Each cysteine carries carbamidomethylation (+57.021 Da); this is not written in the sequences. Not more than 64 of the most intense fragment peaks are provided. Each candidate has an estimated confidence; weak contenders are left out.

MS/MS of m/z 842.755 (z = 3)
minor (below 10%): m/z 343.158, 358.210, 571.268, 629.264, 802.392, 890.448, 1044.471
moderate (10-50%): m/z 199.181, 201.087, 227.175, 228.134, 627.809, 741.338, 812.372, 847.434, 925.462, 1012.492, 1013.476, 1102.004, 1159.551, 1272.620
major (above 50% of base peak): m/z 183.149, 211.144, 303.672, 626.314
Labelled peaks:
a2: 183.149
b2: 211.144
internal PIF: 358.210
y6: 626.314
b11++: 627.809
y7: 741.338
y8: 812.372
y9: 925.462
y10: 1012.492
y20++: 1102.004
y11: 1159.551
Top hit: IPIFGICMGHQLFSLAN(+0.98)GASTYK
Match probability: 0.90
Chemical formula: C115H176N28O32S2; Theoretical neutral mass: 2525.2447 Da; Intensity explained: 64%; Backbone bonds with an ion: 9 of 22; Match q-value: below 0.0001; Protein: Carbamoyl phosphate synthase small chain (carA, Q8DUP4); Location: 241-263; Species: Streptococcus mutans; Observed mass: 2525.243 Da; Residues the ladder does not order: I1-P2, F4-Q11, G18-K23

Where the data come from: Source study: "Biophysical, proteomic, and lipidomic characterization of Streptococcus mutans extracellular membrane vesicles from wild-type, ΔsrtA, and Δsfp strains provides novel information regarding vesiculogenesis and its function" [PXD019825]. The origin of the sample is Streptococcus mutans serotype C. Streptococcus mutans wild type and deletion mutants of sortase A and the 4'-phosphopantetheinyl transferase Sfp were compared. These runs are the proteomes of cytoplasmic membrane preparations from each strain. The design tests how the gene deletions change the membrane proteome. Sample conditions: material: cytoplasmic membrane; medium: Terleckyj defined medium; genotype: wild type. Protease used: trypsin. Instrument for these spectra: Q Exactive HF.